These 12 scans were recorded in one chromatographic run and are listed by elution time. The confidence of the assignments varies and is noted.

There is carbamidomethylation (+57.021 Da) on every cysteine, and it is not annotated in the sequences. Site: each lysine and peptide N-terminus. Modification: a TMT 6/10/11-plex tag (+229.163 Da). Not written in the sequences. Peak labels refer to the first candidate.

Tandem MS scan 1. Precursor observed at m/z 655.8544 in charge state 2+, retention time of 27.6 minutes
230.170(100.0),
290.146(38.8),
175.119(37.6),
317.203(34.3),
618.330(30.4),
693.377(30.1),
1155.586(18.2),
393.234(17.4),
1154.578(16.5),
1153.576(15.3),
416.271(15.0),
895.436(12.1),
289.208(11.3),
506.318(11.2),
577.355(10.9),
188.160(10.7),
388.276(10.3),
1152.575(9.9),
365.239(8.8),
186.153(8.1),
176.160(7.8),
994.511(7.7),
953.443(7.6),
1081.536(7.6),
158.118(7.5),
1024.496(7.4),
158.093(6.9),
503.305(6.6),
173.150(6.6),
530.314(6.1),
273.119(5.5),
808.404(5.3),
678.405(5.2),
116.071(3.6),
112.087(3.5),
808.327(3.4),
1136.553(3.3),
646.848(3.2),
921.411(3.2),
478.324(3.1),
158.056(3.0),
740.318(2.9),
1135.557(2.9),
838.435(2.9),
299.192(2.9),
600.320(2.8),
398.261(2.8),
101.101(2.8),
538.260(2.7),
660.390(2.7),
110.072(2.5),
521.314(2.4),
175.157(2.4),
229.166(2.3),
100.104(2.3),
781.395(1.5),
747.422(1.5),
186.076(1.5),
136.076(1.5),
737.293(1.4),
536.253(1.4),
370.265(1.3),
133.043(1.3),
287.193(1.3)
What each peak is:
* 530.31 = y(3) +D(-18.01)GK
* 693.38 = y(4) +Y
* 808.40 = y(5) +D
* 895.44 = y(6) +S
* 994.51 = y(7) +V
* 317.20 = b(1) +S
* 416.27 = b(2) +V
* 503.31 = b(3) +S
* 618.33 = b(4) +D
* 781.40 = b(5) +Y
* 398.26 = b(2)-H2O
* 600.32 = b(4)-H2O
* 289.21 = a(1)
* 388.28 = a(2)
* 646.85 = precursor-H2O++
* 136.08 = immonium Y
* 230.17 = intact tag
Candidates, best first:
- SVSDYD(-18.01)GK [90%]
Chemical formula: C52[13C]8H93N11[15N]2O19; Precursor mass error: +1.7 ppm; Intensity explained: 46%; Protein match: Protein disulfide-isomerase (P4hb, P09103); Location: 266-273; Protein's organism: Mus musculus; Order not fixed by the main ion series: D6-K8

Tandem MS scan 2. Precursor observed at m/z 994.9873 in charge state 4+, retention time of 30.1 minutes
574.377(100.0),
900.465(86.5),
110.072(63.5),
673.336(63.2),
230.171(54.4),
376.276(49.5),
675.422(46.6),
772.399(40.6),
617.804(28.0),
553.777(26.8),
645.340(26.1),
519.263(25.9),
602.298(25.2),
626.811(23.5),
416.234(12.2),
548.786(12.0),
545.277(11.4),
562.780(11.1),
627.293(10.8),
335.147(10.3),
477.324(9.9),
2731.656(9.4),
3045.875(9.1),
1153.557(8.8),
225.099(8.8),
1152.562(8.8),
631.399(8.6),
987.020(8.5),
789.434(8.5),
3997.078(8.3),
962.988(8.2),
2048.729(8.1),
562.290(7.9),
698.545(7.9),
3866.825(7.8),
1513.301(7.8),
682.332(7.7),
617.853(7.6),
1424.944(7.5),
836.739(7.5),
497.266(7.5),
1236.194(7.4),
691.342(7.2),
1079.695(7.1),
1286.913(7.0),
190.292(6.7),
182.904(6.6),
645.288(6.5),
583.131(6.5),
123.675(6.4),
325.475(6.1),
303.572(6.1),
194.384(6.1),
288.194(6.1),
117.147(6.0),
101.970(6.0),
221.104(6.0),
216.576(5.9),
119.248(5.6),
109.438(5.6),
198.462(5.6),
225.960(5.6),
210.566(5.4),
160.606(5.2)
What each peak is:
* 376.28 = y(1) +K
* 477.32 = y(2) +T
* 574.38 = y(3) +P
* 675.42 = y(4) +T
* 1152.56 = y(8)
* 416.23 = b(2) +GE
* 545.28 = b(3) +E
* 602.30 = b(4) +G
* 673.34 = b(5) +A
* 772.40 = b(6) +V
* 900.47 = b(7) +Q
* 519.26 = b(8)++ +H
* 562.78 = b(9)++ +S
* 626.81 = b(10)++ +Q
* 553.78 = b(9)-H2O++
* 617.80 = b(10)-H2O++
* 682.33 = b(11)-NH3++
* 645.34 = a(5)
* 225.10 = internal HS
* 110.07 = immonium H
* 230.17 = intact tag
* 1153.56 = y(8) iso1
Candidates, best first:
- GEEGAVQHSQQGQENQDKDIADGCMETPTK as its M+2 isotope [85%]
Chemical formula: C154[13C]12H267N44[15N]3O61S2; Intensity explained: 71%; Protein match: AHNAK nucleoprotein 2 (Ahnak2, A0A7N9VR94); Location: 195-224; Protein's organism: Mus musculus; Order not fixed by the main ion series: G1-E2, Q11-D22, G23-E26

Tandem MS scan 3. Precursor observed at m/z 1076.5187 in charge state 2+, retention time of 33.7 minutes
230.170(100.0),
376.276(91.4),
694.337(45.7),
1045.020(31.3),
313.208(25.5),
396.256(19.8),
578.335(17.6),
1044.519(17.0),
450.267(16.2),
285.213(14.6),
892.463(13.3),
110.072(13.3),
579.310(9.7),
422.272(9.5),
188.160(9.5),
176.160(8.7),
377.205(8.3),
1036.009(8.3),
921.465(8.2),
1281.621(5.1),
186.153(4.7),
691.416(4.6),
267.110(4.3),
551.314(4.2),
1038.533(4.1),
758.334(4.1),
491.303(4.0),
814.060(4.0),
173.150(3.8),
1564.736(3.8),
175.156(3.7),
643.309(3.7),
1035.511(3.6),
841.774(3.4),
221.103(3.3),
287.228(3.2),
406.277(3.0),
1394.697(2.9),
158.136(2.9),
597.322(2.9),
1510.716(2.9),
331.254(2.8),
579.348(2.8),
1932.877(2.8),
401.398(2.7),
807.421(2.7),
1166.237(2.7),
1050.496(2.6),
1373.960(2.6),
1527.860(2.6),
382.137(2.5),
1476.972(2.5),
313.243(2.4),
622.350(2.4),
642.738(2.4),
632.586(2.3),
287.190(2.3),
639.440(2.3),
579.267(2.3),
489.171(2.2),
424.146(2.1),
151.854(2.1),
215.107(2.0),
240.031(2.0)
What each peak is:
* 376.28 = y(1) +K
* 491.30 = y(2) +D
* 578.34 = y(3) +S
* 691.42 = y(4) +I
* 1038.53 = y(6) +EW(+31.99)
* 1281.62 = y(8) +NE
* 1394.70 = y(9) +I
* 377.21 = b(1) +M(+15.99)
* 643.31 = b(3) +HE
* 758.33 = b(4) +D
* 892.46 = y(5)-NH3
* 450.27 = b(2)-CH4SO
* 579.31 = b(3)-CH4SO
* 694.34 = b(4)-CH4SO
* 807.42 = b(5)-CH4SO
* 921.47 = b(6)-CH4SO
* 1044.52 = precursor-CH4SO++
* 382.14 = internal HED
* 110.07 = immonium H
* 230.17 = intact tag
* 1045.02 = precursor-CH4SO++ iso1
Candidates, best first:
- M(+15.99)HEDINEEW(+31.99)ISDK [90%]
Chemical formula: C86[13C]8H144N20[15N]2O33S; Precursor mass error: +1.5 ppm; Intensity explained: 67%; Protein match: NADH-ubiquinone oxidoreductase 75 kDa subunit, mitochondrial (Ndufs1, Q91VD9); Location: 277-289; Protein's organism: Mus musculus; Order not fixed by the main ion series: H2-E3, N6-E7, E8-W9

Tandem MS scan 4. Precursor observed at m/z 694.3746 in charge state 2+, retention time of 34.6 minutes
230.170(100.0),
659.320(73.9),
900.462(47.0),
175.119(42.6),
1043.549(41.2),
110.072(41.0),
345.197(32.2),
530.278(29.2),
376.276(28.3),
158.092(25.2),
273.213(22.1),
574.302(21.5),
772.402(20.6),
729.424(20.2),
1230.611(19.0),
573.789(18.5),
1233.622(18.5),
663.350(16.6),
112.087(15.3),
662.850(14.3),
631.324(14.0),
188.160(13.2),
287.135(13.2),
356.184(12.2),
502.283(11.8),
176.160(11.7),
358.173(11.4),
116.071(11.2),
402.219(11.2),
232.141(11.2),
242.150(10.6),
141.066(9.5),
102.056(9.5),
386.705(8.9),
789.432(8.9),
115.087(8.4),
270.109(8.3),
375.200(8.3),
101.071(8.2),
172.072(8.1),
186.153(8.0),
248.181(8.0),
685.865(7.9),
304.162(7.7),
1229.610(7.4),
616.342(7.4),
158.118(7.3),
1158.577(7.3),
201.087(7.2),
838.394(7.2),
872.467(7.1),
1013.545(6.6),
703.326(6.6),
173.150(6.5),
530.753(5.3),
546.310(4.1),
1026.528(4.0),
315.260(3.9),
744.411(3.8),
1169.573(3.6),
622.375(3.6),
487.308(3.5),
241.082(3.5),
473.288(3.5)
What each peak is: -
Candidates, best first: not identified

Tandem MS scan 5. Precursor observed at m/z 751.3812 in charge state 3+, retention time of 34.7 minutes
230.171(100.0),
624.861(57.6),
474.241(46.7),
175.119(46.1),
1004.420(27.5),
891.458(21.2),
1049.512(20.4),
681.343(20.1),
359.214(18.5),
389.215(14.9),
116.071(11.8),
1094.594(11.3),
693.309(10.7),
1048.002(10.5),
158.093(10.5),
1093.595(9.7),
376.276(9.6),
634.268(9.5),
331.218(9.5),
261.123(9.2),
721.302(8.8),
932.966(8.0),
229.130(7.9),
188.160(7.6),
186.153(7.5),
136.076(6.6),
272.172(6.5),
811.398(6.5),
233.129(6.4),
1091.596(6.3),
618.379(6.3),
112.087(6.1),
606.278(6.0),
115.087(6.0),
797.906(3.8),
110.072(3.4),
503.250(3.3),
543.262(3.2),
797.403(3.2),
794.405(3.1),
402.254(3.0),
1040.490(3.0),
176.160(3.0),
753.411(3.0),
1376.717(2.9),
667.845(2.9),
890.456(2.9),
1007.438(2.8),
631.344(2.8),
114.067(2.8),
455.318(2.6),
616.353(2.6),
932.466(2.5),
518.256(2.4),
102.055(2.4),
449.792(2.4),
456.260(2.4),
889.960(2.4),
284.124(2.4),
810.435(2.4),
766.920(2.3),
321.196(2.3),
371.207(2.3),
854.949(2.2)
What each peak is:
* 175.12 = y(1) +R
* 389.22 = y(3) +E(+14.02)A
* 518.26 = y(4) +E
* 631.34 = y(5) +I
* 794.41 = y(6) +Y
* 891.46 = y(7) +P
* 624.86 = y(8)++ +K
* 889.96 = y(13)++
* 359.21 = b(1) +E
* 474.24 = b(2) +D
* 634.27 = b(3) +C
* 721.30 = b(4) +S
* 1004.42 = b(7) +PAD
* 681.34 = b(8)++ +K
* 811.40 = b(10)++ +PY
* 932.47 = b(12)++ +IE
* 158.09 = y(1)-NH3
* 229.13 = y(2)-NH3
* 371.21 = y(3)-H2O
* 616.35 = y(8)-NH3++
* 331.22 = a(1)
* 606.28 = a(3)
* 693.31 = a(4)
* 233.13 = internal PY-CO
* 261.12 = internal PY
* 284.12 = internal PAD
* 455.32 = internal KP
* 503.25 = internal PYIE
* 618.38 = internal KPY
* 102.06 = immonium E
* 112.09 = immonium R-NH3
* 136.08 = immonium Y
* 230.17 = intact tag
* 890.46 = y(13)++ iso1
Candidates, best first:
- EDCSPADKPYIEE(+14.02)AR [90%]
Chemical formula: C91[13C]8H156N22[15N]2O33S; Precursor mass error: +0.9 ppm; Intensity explained: 75%; Protein match: Carboxymethylenebutenolidase homolog (Cmbl, Q8R1G2); Location: 220-234; Protein's organism: Mus musculus; Order not fixed by the main ion series: P5-D7, E13-A14

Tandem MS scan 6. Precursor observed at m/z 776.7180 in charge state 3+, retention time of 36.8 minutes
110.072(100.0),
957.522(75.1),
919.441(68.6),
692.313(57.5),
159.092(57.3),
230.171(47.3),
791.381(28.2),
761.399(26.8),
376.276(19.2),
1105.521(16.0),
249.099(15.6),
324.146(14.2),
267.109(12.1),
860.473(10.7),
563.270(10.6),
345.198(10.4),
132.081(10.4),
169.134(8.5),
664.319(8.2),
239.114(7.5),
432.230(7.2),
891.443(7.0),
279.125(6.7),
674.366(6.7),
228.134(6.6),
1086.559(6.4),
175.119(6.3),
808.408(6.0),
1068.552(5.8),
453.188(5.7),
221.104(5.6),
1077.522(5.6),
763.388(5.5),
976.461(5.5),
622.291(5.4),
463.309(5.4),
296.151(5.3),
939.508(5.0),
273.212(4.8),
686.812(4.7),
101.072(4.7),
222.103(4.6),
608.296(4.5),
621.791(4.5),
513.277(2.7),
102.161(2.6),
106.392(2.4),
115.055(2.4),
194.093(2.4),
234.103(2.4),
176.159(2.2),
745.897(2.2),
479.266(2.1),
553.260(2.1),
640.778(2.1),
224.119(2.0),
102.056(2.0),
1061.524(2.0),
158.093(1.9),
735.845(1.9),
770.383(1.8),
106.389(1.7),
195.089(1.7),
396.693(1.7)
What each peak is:
* 376.28 = y(1) +K
* 463.31 = y(2) +S
* 674.37 = y(5) +D(-18.01)GG
* 761.40 = y(6) +S
* 860.47 = y(7) +V
* 957.52 = y(8) +P
* 479.27 = y(8)++
* 1086.56 = y(9) +E
* 345.20 = b(1) +D
* 432.23 = b(2) +S
* 563.27 = b(3) +M
* 692.31 = b(4) +E
* 791.38 = b(5) +V
* 919.44 = b(6) +Q
* 1105.52 = b(7) +W
* 621.79 = b(8)++ +H
* 939.51 = y(8)-H2O
* 1068.55 = y(9)-H2O
* 664.32 = a(4)
* 763.39 = a(5)
* 891.44 = a(6)
* 1077.52 = a(7)
* 228.13 = internal VQ
* 239.11 = internal HE-CO
* 249.10 = internal HE-H2O
* 267.11 = internal HE
* 296.15 = internal WH-CO
* 324.15 = internal WH
* 453.19 = internal WHE
* 101.07 = immonium Q
* 102.06 = immonium E
* 110.07 = immonium H
* 159.09 = immonium W
* 230.17 = intact tag
* 622.29 = b(8)++ iso1
Candidates, best first:
- DSMEVQWHEPVSD(-18.01)GGSK [85%]
Chemical formula: C95[13C]8H156N24[15N]2O33S; Precursor mass error: +2.7 ppm; Intensity explained: 86%; Protein match: Titin (Ttn, A2ASS6); Location: 24144-24160; Protein's organism: Mus musculus; Order not fixed by the main ion series: D13-G15

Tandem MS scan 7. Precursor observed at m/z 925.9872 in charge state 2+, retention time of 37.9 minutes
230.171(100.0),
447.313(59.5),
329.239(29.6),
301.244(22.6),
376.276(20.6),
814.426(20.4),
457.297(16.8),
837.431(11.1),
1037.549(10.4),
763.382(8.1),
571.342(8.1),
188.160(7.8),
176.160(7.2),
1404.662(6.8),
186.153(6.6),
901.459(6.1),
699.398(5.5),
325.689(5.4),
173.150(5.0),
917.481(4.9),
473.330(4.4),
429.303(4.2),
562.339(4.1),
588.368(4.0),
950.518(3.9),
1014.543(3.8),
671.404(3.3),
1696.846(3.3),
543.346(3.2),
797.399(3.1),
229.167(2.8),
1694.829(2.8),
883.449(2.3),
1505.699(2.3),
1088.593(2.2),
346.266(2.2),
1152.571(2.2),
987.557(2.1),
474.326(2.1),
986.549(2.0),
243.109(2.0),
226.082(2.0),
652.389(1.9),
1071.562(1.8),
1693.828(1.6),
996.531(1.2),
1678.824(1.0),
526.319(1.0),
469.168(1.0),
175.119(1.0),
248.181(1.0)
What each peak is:
* 376.28 = y(1) +K
* 447.31 = y(2) +A
* 562.34 = y(3) +D
* 837.43 = y(5) +GW(+31.99)
* 950.52 = y(6) +L
* 1037.55 = y(7) +S
* 1152.57 = y(8) +D
* 329.24 = b(1) +V
* 457.30 = b(2) +Q
* 571.34 = b(3) +N
* 699.40 = b(4) +Q
* 814.43 = b(5) +D
* 901.46 = b(6) +S
* 1014.54 = b(7) +L
* 1071.56 = b(8) +G
* 1404.66 = b(10) +W(+31.99)D
* 763.38 = y(4)-NH3
* 1505.70 = y(11)-NH3
* 797.40 = b(5)-NH3
* 883.45 = b(6)-H2O
* 996.53 = b(7)-H2O
* 301.24 = a(1)
* 429.30 = a(2)
* 543.35 = a(3)
* 671.40 = a(4)
* 986.55 = a(7)
* 917.48 = precursor-NH3++
* 243.11 = internal QN
* 230.17 = intact tag
* 987.56 = a(7) iso1
Candidates, best first:
- VQNQDSLGW(+31.99)DAK [90%]
Chemical formula: C74[13C]8H129N19[15N]2O27; Precursor mass error: +1.2 ppm; Intensity explained: 85%; Protein match: Iron-sulfur clusters transporter ABCB7, mitochondrial (Abcb7, Q61102); Location: 712-723; Protein's organism: Mus musculus; Order not fixed by the main ion series: none

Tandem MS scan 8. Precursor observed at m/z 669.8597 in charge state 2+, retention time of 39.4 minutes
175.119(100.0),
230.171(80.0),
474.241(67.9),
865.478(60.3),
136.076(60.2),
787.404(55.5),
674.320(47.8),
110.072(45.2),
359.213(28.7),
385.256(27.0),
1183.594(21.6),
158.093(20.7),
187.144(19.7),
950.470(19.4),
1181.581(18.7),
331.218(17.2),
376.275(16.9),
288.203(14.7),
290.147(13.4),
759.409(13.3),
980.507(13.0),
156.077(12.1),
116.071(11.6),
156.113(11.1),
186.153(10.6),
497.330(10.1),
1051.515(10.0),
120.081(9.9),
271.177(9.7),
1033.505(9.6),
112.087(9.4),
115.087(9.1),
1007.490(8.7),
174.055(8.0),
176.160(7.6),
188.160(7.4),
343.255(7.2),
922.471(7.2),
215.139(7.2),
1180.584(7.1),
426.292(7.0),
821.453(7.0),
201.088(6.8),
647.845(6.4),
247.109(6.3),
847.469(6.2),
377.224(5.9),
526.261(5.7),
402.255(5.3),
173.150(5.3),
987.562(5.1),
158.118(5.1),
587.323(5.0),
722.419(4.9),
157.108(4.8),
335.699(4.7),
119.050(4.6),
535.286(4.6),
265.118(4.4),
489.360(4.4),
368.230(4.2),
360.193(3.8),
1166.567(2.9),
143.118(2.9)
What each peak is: -
Candidates, best first: no peptide assigned

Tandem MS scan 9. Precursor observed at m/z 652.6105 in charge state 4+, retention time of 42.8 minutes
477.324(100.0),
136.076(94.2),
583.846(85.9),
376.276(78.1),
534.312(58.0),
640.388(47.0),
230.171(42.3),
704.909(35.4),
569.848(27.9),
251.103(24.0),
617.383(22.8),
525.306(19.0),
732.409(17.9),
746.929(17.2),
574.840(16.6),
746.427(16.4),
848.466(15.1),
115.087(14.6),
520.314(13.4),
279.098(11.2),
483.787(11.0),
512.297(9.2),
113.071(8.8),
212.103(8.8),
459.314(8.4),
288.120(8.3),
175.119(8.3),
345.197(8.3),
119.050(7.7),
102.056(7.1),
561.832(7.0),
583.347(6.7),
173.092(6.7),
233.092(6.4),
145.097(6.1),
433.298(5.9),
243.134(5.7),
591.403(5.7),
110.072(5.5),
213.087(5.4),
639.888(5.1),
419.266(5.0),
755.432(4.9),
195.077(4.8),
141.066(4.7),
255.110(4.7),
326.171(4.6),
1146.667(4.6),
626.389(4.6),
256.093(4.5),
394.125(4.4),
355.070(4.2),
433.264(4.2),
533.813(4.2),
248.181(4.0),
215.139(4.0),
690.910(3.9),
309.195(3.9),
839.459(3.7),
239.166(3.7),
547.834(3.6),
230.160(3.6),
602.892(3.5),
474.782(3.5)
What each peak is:
* 376.28 = y(1) +K
* 477.32 = y(2) +T
* 239.17 = y(2)++
* 345.20 = b(1) +D
* 433.26 = b(3)++ +KY
* 483.79 = b(4)++ +T
* 534.31 = b(5)++ +T
* 583.85 = b(6)++ +V
* 640.39 = b(7)++ +L
* 704.91 = b(8)++ +E
* 755.43 = b(9)++ +T
* 848.47 = b(11)++ +AD
* 459.31 = y(2)-H2O
* 230.16 = y(2)-H2O++
* 617.38 = y(3)-NH3
* 309.20 = y(3)-NH3++
* 732.41 = y(4)-NH3
* 474.78 = b(4)-H2O++
* 525.31 = b(5)-H2O++
* 574.84 = b(6)-H2O++
* 746.43 = b(9)-H2O++
* 839.46 = b(11)-H2O++
* 145.10 = internal TA-CO
* 173.09 = internal TA
* 215.14 = internal LE-CO
* 243.13 = internal LE
* 251.10 = internal DY-CO
* 279.10 = internal DY
* 288.12 = internal TAD
* 394.13 = internal DYD
* 102.06 = immonium E
* 136.08 = immonium Y
* 230.17 = intact tag
* 746.93 = b(9)-H2O++ iso1
Candidates, best first:
- DKYTTVLETADYDR(+0.98)TK [90%]
Chemical formula: C107[13C]12H190N23[15N]3O38; Precursor mass error: +3.1 ppm; Intensity explained: 79%; Protein match: Nebulin (Neb, A0A571BF58); Location: 5402-5417; Protein's organism: Mus musculus; Order not fixed by the main ion series: K2-Y3, A10-D11, Y12-R14

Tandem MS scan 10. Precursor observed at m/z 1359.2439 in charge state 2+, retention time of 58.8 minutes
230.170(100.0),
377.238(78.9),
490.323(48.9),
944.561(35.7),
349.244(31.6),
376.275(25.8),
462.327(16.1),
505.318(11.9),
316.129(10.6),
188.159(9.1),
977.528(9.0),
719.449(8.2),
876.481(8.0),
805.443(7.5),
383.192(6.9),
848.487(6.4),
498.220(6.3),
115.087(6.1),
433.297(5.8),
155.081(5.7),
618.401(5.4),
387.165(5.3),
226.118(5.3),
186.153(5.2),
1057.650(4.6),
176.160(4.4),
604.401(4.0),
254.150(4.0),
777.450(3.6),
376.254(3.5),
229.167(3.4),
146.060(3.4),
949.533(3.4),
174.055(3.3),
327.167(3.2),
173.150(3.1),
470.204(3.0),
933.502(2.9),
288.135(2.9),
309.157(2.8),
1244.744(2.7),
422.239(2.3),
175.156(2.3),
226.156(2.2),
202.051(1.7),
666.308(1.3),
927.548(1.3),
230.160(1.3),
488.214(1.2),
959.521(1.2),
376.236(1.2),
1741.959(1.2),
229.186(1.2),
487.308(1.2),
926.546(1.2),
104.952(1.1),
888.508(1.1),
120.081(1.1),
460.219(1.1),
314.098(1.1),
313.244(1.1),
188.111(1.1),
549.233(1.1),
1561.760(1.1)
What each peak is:
* 376.28 = y(1) +K
* 505.32 = y(2) +E
* 618.40 = y(3) +L
* 719.45 = y(4) +T
* 944.56 = y(6) +PQ
* 1057.65 = y(7) +L
* 377.24 = b(1) +F
* 490.32 = b(2) +L
* 805.44 = b(4) +PW(+31.99)
* 876.48 = b(5) +A
* 977.53 = b(6) +T
* 1561.76 = b(12)
* 487.31 = y(2)-H2O
* 926.55 = y(6)-H2O
* 959.52 = b(6)-H2O
* 349.24 = a(1)
* 462.33 = a(2)
* 777.45 = a(4)
* 848.49 = a(5)
* 949.53 = a(6)
* 155.08 = internal PG
* 226.12 = internal PQ
* 254.15 = internal PGV
* 288.14 = internal PW(+31.99)-CO
* 309.16 = internal PQT-H2O
* 316.13 = internal PW(+31.99)
* 327.17 = internal PQT
* 383.19 = internal PGVE
* 387.17 = internal PW(+31.99)A
* 488.21 = internal PW(+31.99)AT
* 498.22 = internal PGVED
* 120.08 = immonium F
* 230.17 = intact tag
* 927.55 = y(6)-H2O iso1
Candidates, best first:
- FLPW(+31.99)ATPGVEDSVLPQTLEK [85%]
Chemical formula: C120[13C]8H199N25[15N]2O37; Precursor mass error: +0.1 ppm; Intensity explained: 85%; Protein match: Striated muscle-specific serine/threonine-protein kinase (Speg, Q62407); Location: 645-664; Protein's organism: Mus musculus; Order not fixed by the main ion series: P3-W4, P7-S12, P15-Q16

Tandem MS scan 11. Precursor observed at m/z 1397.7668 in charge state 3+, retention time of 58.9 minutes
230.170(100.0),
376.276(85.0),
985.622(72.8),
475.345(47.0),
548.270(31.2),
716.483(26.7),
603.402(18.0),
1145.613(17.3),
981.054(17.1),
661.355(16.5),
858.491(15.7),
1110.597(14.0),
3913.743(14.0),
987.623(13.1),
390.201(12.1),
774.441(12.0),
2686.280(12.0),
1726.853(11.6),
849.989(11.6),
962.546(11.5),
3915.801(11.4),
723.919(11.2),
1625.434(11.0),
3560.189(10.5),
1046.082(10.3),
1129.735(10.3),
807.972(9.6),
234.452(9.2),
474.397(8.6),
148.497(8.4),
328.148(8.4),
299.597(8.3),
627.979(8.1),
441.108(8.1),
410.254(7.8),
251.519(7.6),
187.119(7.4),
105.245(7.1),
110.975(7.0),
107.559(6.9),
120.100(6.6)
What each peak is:
* 376.28 = y(1) +K
* 475.35 = y(2) +V
* 603.40 = y(3) +Q
* 716.48 = y(4) +L
* 985.62 = y(7) +PAT
* 390.20 = b(1) +C
* 548.27 = b(3) +SA
* 661.36 = b(4) +L
* 774.44 = b(5) +L
* 723.92 = b(9)++
* 807.97 = b(11)++ +PA
* 858.49 = b(12)++ +T
* 230.17 = intact tag
Candidates, best first:
- CSALLSVKEPATIMEEAVSIDVTQGDPATLQVK as its M+3 isotope [85%]
Chemical formula: C174[13C]12H314N41[15N]3O59S2; Intensity explained: 62%; Protein match: Titin (Ttn, A2ASS6); Location: 5457-5489; Protein's organism: Mus musculus; Order not fixed by the main ion series: S2-A3, S6-E9, P10-A11, I13-D26, P27-T29

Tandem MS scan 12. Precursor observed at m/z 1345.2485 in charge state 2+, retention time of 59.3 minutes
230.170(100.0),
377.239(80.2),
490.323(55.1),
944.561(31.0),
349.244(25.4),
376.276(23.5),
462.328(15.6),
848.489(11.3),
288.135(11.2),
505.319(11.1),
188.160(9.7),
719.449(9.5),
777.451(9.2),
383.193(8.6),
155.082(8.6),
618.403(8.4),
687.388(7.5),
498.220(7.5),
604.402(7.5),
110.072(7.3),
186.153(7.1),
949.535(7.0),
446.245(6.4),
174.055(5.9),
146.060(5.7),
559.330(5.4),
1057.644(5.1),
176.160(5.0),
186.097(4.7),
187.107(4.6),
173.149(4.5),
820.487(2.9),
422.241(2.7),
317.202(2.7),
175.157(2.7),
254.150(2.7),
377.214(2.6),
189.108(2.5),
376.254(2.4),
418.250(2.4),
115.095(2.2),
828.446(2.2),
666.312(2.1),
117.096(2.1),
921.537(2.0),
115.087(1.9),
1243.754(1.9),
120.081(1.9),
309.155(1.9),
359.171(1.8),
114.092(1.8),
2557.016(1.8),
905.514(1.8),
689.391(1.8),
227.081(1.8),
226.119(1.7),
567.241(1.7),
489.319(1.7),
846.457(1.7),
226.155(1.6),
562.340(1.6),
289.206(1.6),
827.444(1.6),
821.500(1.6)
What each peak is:
* 376.28 = y(1) +K
* 505.32 = y(2) +E
* 618.40 = y(3) +L
* 719.45 = y(4) +T
* 944.56 = y(6) +PQ
* 1057.64 = y(7) +L
* 1243.75 = y(9) +SV
* 377.24 = b(1) +F
* 490.32 = b(2) +L
* 777.45 = b(4) +PW(+3.99)
* 848.49 = b(5) +A
* 949.54 = b(6) +T
* 349.24 = a(1)
* 462.33 = a(2)
* 820.49 = a(5)
* 921.54 = a(6)
* 155.08 = internal PG
* 187.11 = internal SV
* 226.12 = internal PQ
* 254.15 = internal PGV
* 288.14 = internal PW(+3.99)
* 359.17 = internal PW(+3.99)A
* 383.19 = internal PGVE
* 498.22 = internal PGVED
* 120.08 = immonium F
* 230.17 = intact tag
Candidates, best first:
- FLPW(+3.99)ATPGVEDSVLPQTLEK [90%]
Chemical formula: C119[13C]8H199N25[15N]2O36; Precursor mass error: +1.6 ppm; Intensity explained: 78%; Protein match: Striated muscle-specific serine/threonine-protein kinase (Speg, Q62407); Location: 645-664; Protein's organism: Mus musculus; Order not fixed by the main ion series: P3-W4, P7-D11, S12-V13, P15-Q16

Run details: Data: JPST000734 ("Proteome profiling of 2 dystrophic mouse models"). The analysed material came from Mus musculus. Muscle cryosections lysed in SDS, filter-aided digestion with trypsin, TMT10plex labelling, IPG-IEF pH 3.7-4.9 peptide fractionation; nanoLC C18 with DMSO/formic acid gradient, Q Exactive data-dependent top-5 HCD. Sample conditions: strain: C57BL/6 background; material: tibialis anterior muscle; health: mixed: healthy and Duchenne muscular dystrophy models; time: 80 weeks of age; multiplexed genotypes: wild type, mdx, mdx52 (3 mice each); fraction: IEF fraction 30. For digestion, trypsin was used. The peptide ions were fragmented by HCD; the mass spectrometer was Q Exactive.